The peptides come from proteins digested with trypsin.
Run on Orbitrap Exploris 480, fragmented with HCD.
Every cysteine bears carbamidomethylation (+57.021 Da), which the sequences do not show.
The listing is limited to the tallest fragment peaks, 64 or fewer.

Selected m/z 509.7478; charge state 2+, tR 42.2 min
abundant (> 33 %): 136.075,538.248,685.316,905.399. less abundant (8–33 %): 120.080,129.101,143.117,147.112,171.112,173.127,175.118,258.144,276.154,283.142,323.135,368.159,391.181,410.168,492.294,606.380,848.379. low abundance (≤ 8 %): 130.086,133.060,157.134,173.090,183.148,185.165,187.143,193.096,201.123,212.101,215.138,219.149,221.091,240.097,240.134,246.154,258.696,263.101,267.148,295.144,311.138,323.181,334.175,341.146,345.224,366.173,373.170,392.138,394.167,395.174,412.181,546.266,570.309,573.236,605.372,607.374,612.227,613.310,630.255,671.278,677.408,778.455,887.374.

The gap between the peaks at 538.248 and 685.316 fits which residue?
A gap of 147.068 fits phenylalanine (F), residue mass 147.068.

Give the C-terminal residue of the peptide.
Lysine (K).

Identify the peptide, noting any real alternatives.
LGYFFDEK
Certainty: 0.99

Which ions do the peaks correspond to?
120.080 = imm(F) | 129.101 = y1-H2O | 130.086 = y1-NH3 | 136.075 = imm(Y) | 143.117 = a2 | 147.112 = y1 | 171.112 = b2 | 193.096 = GY-CO internal | 221.091 = GY internal | 258.144 = y2-H2O | 263.101 = FD internal | 267.148 = FF-CO internal | 276.154 = y2 | 283.142 = YF-CO internal | 295.144 = FF internal | 311.138 = YF internal | 334.175 = b3 | 368.159 = GYF internal | 373.170 = y3-H2O | 391.181 = y3 | 410.168 = FFD internal | 538.248 = y4 | 573.236 = YFFD internal | 685.316 = y5 | 848.379 = y6 | 905.399 = y7

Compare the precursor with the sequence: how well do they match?
The m/z should be 509.7477 in theory, so the error is +0.3 ppm.

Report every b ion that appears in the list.
b2 and b3.

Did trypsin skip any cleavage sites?
The peptide contains none.